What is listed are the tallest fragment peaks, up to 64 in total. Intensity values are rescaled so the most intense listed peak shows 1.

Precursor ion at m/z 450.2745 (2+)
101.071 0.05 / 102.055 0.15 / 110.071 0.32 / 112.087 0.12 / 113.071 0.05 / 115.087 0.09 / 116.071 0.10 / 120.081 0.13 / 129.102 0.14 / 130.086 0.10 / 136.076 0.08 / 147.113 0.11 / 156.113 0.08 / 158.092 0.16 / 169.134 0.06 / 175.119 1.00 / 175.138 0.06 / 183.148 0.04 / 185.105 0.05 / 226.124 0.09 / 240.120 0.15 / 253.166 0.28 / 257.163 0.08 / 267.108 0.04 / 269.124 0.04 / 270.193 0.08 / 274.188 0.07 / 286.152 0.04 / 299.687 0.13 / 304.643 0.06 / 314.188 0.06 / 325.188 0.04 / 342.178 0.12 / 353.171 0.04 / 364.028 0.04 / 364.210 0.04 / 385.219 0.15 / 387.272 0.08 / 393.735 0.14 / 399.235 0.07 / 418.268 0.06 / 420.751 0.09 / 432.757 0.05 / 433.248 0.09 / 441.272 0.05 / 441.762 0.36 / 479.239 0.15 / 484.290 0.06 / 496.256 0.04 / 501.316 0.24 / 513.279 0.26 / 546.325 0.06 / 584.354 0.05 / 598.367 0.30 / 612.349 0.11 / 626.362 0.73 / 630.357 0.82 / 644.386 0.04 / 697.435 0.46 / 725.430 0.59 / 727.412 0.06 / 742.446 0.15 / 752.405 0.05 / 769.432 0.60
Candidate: IRENLVR
Estimated probability: 0.99
Calculated monoisotopic mass: 898.5348 Da
Error: -0.4 ppm
Matched intensity: 69%
Cleavages seen: 6 of 6
Protein's organism: Saccharomyces cerevisiae
Cleavage: one end was not made by the enzyme
Residues whose order the peaks leave open: none
Ion assignments: y1 at 175.119; y2 at 274.188; y3 at 387.272; y4 at 501.316; y5 at 630.357; y6^2 at 393.735; b2 at 270.193; b3 at 399.235; b4 at 513.279; b5 at 626.362; b6 at 725.430; y1-17 at 158.092; y2-17 at 257.163; y4-17 at 484.290; y5-18 at 612.349; y6-17 at 769.432; y6-17^2 at 385.219; b2-17 at 253.166; b4-17 at 496.256; a5 at 598.367; a6 at 697.435; precursor-18^2 at 441.272; precursor-17^2 at 441.762; int(RE) at 286.152; immonium E at 102.055; immonium R-17 at 112.087

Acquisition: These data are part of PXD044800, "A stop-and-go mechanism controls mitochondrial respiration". Organism(s): Saccharomyces cerevisiae. The peptides come from proteins digested with trypsin. Spectra were acquired on Orbitrap Exploris 480.